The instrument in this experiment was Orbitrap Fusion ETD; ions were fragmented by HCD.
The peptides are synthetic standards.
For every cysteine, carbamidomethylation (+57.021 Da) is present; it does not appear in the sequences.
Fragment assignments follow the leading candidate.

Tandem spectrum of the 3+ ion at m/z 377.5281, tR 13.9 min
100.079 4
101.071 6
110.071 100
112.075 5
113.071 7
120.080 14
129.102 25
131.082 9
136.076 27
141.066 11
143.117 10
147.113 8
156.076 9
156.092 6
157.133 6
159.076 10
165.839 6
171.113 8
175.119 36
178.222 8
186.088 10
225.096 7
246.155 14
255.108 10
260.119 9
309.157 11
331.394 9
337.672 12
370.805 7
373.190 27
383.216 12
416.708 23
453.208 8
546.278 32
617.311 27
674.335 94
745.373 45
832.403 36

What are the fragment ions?
175.119 = y1 | 246.155 = y2 | 383.216 = y3 | 546.278 = y4 | 617.311 = y5 | 674.335 = y6 | 337.672 = y6^2+ | 745.373 = y7 | 373.190 = y7^2+ | 832.403 = y8 | 416.708 = y8^2+ | 171.113 = b2 | 143.117 = a2 | 131.082 = internal AS-CO | 141.066 = internal AS-H2O | 159.076 = internal AS | 186.088 = internal GGA | 110.071 = Imm-H | 136.076 = Imm-Y

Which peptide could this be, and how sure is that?
* LGGASAGAYHAR [99%]

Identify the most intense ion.
Identity of m/z 110.071: Imm-H - the immonium ion of histidine.

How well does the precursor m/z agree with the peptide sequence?
Computed m/z 377.5282, giving -0.3 ppm error.

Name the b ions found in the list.
b2.